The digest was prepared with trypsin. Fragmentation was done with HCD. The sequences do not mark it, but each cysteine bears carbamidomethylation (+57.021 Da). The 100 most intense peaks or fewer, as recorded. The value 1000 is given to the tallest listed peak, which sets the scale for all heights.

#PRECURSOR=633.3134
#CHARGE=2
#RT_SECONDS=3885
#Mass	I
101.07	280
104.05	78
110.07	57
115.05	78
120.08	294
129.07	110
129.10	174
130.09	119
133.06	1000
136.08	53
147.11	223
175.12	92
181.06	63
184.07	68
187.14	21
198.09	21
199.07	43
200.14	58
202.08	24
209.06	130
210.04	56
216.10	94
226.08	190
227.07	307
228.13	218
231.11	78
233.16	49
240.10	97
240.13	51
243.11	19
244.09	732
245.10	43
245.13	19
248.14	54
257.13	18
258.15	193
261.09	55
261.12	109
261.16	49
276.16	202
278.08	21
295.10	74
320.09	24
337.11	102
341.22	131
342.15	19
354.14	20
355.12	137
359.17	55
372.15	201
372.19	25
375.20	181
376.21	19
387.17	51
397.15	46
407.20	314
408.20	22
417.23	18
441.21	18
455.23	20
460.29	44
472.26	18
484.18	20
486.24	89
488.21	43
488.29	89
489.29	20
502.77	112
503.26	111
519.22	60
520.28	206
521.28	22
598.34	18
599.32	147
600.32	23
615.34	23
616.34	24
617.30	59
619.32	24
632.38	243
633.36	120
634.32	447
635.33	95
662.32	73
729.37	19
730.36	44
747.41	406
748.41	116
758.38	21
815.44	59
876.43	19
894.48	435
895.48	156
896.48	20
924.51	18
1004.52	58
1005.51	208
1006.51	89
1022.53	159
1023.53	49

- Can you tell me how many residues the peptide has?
  10 residues.

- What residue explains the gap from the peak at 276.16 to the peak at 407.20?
  The two peaks differ by 131.04; this matches methionine (M), residue mass 131.04.

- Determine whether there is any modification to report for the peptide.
  No reportable modification.

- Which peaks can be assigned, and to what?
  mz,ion
147.11,y1
276.16,y2
407.20,y3
520.28,y4
747.41,y6
894.48,y7
1022.53,y8
244.09,b2
372.15,b3
519.22,b4
129.10,y1-H2O
130.09,y1-NH3
258.15,y2-H2O
617.30,y5-NH3
1004.52,y8-H2O
1005.51,y8-NH3
502.77,y8-H2O²⁺
226.08,b2-H2O
227.07,b2-NH3
354.14,b3-H2O
355.12,b3-NH3
216.10,a2
200.14,LN-CO internal
228.13,LN internal
233.16,FL-CO internal
245.13,LM internal
257.13,QQ internal
261.09,ME internal
261.16,FL internal
341.22,LNL internal
359.17,NLM internal
375.20,FLN internal
472.26,LNLM internal
488.29,FLNL internal
503.26,QFLN internal
101.07,Imm-Q
104.05,Imm-M
120.08,Imm-F
245.10,b2 iso1
376.21,FLN internal iso1
408.20,y3 iso1
489.29,FLNL internal iso1
521.28,y4 iso1
748.41,y6 iso1
895.48,y7 iso1
896.48,y7 iso2
1006.51,y8-NH3 iso1
1023.53,y8 iso1

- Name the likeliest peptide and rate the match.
  DQQFLNLMEK [99%]

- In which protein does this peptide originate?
  Cytochrome P450 2C9 (CYP2C9, P11712), residues 191 to 200 (shared; other genes: 1).